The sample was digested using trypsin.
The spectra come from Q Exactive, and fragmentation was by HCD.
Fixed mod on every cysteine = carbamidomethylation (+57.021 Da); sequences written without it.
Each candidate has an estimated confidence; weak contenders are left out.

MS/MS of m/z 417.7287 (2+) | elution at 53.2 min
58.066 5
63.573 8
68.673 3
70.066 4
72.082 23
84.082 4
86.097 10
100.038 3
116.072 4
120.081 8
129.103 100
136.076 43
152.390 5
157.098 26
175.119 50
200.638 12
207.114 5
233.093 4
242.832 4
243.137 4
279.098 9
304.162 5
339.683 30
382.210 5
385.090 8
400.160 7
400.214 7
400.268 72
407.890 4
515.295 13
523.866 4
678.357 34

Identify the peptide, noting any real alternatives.
GVYDPKR (prob. 0.95)

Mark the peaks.
70.066 is imm. P, 72.082 is imm. V, 84.082 is imm. K-17, 129.103 is a2, 136.076 is imm. Y, 157.098 is b2, 175.119 is y1, 279.098 is YD internal, 339.683 is y5(2+), 400.268 is y3, 515.295 is y4, 678.357 is y5